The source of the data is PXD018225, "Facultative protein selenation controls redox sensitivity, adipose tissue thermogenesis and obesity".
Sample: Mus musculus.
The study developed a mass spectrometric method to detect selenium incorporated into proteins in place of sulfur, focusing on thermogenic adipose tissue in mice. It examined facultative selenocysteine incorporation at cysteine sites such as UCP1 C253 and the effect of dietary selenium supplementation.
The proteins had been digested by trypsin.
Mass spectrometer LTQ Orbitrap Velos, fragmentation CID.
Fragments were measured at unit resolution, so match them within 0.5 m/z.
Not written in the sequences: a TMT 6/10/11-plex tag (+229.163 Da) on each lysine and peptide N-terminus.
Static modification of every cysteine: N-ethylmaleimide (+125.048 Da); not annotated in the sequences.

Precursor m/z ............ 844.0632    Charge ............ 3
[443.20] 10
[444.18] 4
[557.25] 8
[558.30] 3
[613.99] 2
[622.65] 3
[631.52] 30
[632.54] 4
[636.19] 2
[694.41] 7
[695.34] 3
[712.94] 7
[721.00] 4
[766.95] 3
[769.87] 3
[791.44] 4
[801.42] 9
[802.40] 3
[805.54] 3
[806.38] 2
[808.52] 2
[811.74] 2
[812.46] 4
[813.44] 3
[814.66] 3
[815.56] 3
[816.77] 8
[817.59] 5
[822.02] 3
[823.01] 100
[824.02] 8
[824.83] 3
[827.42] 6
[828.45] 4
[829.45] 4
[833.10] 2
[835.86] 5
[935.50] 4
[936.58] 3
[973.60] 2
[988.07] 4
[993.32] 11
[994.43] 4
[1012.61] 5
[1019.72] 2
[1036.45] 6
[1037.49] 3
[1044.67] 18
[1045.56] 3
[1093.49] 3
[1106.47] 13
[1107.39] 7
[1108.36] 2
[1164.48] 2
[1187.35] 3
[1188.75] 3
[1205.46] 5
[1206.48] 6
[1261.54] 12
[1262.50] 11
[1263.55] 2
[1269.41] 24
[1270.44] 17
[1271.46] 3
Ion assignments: [(443.20, "y4"), (444.18, "y4+i"), (557.25, "y5"), (558.30, "y5+i"), (631.52, "y11(2+)"), (636.19, "b4"), (694.41, "y6"), (695.34, "y6+i"), (712.94, "y12(2+)"), (935.50, "y8"), (936.58, "y8+i"), (993.32, "b6"), (994.43, "b6+i"), (1036.45, "y9"), (1037.49, "y9+i"), (1044.67, "b15(2+)"), (1106.47, "b7"), (1107.39, "b7+i"), (1164.48, "y10"), (1261.54, "y11"), (1262.50, "y11+i"), (1269.41, "b8"), (1270.44, "b8+i")]
Proposed peptide: DM(ox)GSCEIYPQTIQHNPNGR
Confidence in the match: 99%
Next best: -
Elemental formula: C103[13C]4H165N30[15N]O36S2
Explained intensity: 46%
Protein: Coatomer subunit beta' (Copb2, O55029)
Location: 347-365
Protein's organism: Mus musculus
Residues the ladder does not order: D1-S4, C5-E6, I12-Q13, P16-R19